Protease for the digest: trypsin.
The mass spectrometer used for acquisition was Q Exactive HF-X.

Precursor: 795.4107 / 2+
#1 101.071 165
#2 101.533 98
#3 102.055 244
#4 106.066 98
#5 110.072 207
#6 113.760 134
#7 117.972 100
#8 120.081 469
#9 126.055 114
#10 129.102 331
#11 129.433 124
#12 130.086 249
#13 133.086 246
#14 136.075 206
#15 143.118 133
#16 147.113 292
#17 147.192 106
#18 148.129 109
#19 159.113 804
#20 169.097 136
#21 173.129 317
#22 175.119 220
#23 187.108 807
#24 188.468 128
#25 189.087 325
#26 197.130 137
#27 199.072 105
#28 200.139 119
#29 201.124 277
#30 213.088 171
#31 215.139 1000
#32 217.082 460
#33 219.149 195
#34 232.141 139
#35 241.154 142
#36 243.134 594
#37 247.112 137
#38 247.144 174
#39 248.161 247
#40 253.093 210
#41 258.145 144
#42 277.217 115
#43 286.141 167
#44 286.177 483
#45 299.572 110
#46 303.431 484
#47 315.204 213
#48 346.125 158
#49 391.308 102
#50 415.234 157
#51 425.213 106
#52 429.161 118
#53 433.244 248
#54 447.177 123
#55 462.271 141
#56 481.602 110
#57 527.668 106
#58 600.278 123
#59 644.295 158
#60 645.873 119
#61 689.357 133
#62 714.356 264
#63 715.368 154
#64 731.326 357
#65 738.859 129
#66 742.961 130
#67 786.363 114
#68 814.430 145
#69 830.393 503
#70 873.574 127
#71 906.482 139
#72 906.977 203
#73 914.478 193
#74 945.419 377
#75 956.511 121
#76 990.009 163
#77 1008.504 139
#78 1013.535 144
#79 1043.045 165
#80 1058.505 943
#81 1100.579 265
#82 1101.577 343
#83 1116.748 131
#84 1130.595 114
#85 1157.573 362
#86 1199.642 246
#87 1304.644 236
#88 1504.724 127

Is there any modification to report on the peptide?
No, there is none to report.

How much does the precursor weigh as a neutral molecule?
In daltons, 1588.807, from (m/z − 1.00728) × 2.

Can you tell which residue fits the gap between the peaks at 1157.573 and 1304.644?
The difference is 147.071, which corresponds to phenylalanine (F), residue mass 147.068.

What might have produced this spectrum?
SVVFVIDVSGSMHGR
Probability correct: 99%
Lower-ranked matches: nothing close

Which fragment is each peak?
- immonium H, 110.07
- immonium F, 120.08
- a2, 159.11
- b2-H2O, 169.10
- y1, 175.12
- b2, 187.11
- y2, 232.14
- b3, 286.18
- b4-H2O, 415.23
- b4, 433.24
- y6, 644.30
- y7, 731.33
- y8, 830.39
- y9, 945.42
- y10, 1058.51
- y11, 1157.57
- y12, 1304.64

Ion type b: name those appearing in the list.
b2, b3 and b4.